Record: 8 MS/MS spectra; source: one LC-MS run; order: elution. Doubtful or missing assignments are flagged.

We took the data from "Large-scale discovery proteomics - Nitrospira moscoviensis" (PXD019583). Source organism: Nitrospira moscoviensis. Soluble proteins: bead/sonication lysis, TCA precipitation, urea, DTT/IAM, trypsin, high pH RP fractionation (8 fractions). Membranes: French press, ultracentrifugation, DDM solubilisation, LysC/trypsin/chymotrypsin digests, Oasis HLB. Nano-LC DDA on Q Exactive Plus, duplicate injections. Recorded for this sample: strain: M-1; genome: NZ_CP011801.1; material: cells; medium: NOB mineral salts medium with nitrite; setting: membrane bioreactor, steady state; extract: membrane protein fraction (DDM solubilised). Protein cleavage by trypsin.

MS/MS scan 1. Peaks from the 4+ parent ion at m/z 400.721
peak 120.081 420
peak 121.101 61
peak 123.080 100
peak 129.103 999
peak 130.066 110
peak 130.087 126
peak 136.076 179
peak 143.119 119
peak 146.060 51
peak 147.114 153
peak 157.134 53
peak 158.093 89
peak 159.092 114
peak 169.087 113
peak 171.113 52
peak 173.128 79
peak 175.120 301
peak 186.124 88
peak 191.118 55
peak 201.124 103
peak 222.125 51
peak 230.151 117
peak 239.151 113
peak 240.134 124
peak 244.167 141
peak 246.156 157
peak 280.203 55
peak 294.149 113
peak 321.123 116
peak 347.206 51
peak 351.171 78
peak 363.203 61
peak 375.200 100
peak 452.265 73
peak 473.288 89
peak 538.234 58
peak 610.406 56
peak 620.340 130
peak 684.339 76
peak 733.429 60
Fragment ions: y_1 +K 147.114; y_2 +M(+15.99) 294.149; y_6 684.339; y_1-H2O 129.103; y_1-NH3 130.087; y_2-CH4SO 230.151; y_6-CH4SO 620.340; y_7-CH4SO 733.429; Imm-F 120.081; Imm-Y 136.076
Match: VQKFDGKLGGYLM(+15.99)K
Certainty: possible, 60%

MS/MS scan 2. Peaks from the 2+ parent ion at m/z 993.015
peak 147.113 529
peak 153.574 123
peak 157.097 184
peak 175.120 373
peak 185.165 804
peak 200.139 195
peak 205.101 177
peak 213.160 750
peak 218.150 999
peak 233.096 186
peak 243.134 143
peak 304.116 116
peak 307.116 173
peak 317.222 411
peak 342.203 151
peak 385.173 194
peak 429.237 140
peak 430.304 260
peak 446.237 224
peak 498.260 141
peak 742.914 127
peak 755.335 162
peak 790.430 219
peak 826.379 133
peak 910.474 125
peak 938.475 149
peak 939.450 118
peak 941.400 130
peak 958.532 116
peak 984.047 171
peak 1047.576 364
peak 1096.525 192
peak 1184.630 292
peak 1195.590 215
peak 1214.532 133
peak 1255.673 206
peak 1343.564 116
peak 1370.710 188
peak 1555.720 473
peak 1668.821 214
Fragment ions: y_1 +K 147.113; y_2 +A 218.150; y_3 +V 317.222; y_4 +I 430.304; y_8 790.430; y_11 +GTV 1047.576; y_12 +H 1184.630; y_13 +A 1255.673; y_14 +D 1370.710; b_2 +VL 213.160; b_3 +E 342.203; b_4 +S 429.237; b_9 938.475; b_11 +GT 1096.525; b_12 +V 1195.590; b_16 1555.720; b_17 +I 1668.821; y_2-H2O 200.139; b_5-H2O 498.260; a_2 185.165; internal-VG 157.097; internal-LE 243.134; internal-ESS 304.116
Match: VLESSVDAHGTVGSTDIVAK
Certainty: confident, 99%
Explained intensity: 73% | Bonds covered: 13 of 19

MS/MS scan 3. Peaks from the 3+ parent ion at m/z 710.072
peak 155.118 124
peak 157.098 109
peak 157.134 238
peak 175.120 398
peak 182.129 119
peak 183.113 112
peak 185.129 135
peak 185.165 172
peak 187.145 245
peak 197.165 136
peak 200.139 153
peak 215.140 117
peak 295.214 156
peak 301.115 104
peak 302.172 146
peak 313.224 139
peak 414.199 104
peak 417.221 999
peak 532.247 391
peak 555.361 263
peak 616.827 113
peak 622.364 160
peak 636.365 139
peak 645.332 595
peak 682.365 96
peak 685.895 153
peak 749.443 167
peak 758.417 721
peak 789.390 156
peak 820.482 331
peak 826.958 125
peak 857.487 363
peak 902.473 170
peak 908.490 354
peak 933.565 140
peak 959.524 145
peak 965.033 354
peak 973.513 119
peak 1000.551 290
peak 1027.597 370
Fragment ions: y_1 +R 175.120; y_3 +QN 417.221; y_4 +D 532.247; y_5 +I 645.332; y_6 +L 758.417; y_7 +V 857.487; y_9 +GI 1027.597; y_14^2 826.958; y_15^2 +Y 908.490; y_16^2 +I 965.033; y_17^2 +A 1000.551; b_2 +KA 200.139; b_3 +I 313.224; b_11^2 636.365; b_12^2 +V 685.895; b_2-H2O 182.129; b_2-NH3 183.113; b_3-H2O 295.214; internal-AI-CO 157.134; internal-AI 185.129
Match: KAIYKRPEDGIVLIDQNR
Certainty: confident, 99%
Explained intensity: 67% | Bonds covered: 11 of 17

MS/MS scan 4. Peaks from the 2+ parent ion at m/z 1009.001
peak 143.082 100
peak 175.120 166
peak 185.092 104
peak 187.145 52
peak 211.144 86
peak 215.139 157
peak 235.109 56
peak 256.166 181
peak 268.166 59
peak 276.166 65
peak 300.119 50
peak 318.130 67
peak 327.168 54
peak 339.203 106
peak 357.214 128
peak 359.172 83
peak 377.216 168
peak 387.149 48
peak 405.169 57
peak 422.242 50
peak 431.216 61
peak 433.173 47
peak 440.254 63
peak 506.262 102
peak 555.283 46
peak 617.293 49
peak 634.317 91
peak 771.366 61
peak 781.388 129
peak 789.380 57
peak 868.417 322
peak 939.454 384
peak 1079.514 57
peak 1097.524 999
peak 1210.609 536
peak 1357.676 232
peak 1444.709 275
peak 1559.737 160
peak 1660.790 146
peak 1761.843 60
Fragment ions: y_1 +R 175.120; y_2 +T 276.166; y_3 +T 377.216; y_4 +E 506.262; y_5 +Q 634.317; y_6 +F 781.388; y_7 +S 868.417; y_8 +A 939.454; y_10 +SA 1097.524; y_11 +I 1210.609; y_12 +F 1357.676; y_13 +S 1444.709; y_14 +D 1559.737; y_15 +T 1660.790; y_16 +T 1761.843; b_2 +AA 143.082; b_3 +L 256.166; b_4 +T 357.214; y_5-NH3 617.293; y_10-H2O 1079.514; y_14-H2O^2 771.366; b_4-H2O 339.203; b_5-H2O 440.254; b_6-H2O 555.283; b_8-H2O 789.380; internal-LT-CO 187.145; internal-LT 215.139; internal-SF 235.109; internal-TTD-H2O 300.119; internal-TTD 318.130; internal-LTTD 431.216
Match: AALTTDSFISAASFQETTR
Certainty: confident, 99%
Explained intensity: 90% | Bonds covered: 16 of 18

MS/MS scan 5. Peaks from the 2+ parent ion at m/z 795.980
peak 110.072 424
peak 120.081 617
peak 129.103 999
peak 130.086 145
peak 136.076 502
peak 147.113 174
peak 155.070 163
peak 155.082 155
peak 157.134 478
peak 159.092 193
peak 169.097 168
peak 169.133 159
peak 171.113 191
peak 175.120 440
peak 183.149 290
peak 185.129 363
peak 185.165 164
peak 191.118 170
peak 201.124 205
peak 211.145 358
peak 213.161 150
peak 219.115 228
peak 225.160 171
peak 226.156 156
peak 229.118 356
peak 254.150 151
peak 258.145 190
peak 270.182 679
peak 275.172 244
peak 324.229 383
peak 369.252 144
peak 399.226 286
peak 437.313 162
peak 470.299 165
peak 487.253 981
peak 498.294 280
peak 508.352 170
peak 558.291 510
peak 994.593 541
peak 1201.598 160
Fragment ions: y_1 +K 147.113; y_2 +Q 275.172; y_4 +PD 487.253; y_5 +A 558.291; y_9 994.593; b_3 +VGL 270.182; b_4 +V 369.252; b_5 +E 498.294; y_1-NH3 130.086; y_2-NH3 258.145; a_2 129.103; a_5 470.299; internal-PIL 324.229; internal-GLVE 399.226; internal-PILI 437.313; internal-PILIA 508.352
Match: VGLVEVPILIAPDQK
Certainty: confident, 98%
Explained intensity: 49% | Bonds covered: 8 of 14

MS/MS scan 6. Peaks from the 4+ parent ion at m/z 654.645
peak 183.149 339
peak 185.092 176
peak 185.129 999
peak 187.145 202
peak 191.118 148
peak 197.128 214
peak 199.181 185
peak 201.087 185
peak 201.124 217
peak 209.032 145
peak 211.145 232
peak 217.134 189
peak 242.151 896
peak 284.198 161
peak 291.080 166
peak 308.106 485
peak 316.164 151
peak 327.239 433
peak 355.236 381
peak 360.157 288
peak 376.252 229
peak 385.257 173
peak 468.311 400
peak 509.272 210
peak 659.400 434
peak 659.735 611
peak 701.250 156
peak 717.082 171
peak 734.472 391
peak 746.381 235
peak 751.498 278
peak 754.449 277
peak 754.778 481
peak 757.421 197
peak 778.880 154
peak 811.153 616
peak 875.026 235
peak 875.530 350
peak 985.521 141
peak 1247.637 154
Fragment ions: y_3 +PLR 385.257; y_6 +PIR 751.498; y_6^2 376.252; y_15^2 875.026; y_17^3 +AR 659.400; y_20^3 +IGD 754.449; y_22^3 +GL 811.153; b_2 +AL 185.129; b_3 +G 242.151; b_4 +L 355.236; y_6-NH3 734.472; a_4 327.239; internal-PL-CO 183.149; internal-EA 201.087; internal-PL 211.145; internal-LGL 284.198; y_17^3 13C 659.735; y_20^3 13C 754.778; y_15^2 13C 875.530
Match: ALGLIGDARPTPLYLEAIPIRPLR
Certainty: probable, 90%
Explained intensity: 64% | Bonds covered: 7 of 23

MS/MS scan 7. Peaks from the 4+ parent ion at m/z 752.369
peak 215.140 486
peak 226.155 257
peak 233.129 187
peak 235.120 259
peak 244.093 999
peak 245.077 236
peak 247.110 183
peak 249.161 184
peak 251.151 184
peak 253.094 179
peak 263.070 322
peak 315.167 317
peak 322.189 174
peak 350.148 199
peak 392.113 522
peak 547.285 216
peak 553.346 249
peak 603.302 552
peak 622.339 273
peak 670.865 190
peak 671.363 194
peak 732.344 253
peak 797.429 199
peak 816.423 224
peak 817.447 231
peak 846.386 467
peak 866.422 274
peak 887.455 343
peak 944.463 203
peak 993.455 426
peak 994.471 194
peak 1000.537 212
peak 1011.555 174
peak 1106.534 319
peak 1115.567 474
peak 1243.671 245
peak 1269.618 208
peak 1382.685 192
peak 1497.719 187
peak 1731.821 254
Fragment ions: y_2 +FR 322.189; y_5 +GSH 603.302; y_6 +E 732.344; y_7 +N 846.386; y_8 +F 993.455; y_9 +L 1106.534; y_10 +Y 1269.618; y_11 +L 1382.685; y_12 +D 1497.719; y_14 +PH 1731.821; y_14^2 866.422; b_3 +GAD 244.093; internal-PHD 350.148; internal-M(+15.99)DE 392.113
Match: GADVM(+15.99)DEITILTPHDLYLFNEGSHFR
Certainty: probable, 90%
Explained intensity: 44% | Bonds covered: 11 of 25

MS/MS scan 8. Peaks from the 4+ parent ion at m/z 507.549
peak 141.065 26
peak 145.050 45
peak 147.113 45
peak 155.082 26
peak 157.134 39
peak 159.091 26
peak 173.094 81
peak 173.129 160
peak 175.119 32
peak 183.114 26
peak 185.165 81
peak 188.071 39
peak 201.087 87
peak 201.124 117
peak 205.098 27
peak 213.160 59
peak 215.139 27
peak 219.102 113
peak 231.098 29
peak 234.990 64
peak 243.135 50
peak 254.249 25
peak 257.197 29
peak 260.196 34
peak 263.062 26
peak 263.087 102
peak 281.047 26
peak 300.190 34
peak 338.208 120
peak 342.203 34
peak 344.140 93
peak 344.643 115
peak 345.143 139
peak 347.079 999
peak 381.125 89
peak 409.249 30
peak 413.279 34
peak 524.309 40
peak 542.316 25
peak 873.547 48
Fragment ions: y_1 +K 147.113; y_2 +L 260.196; y_7 873.547; b_2 +TV 201.124; b_3 +V 300.190; b_4 +L 413.279; b_5 +E 542.316; b_2-H2O 183.114; b_5-H2O 524.309; a_2 173.129
Match: TVVLEVAEEALEDLKKLK
Certainty: probable, 90%
Explained intensity: 17% | Bonds covered: 7 of 17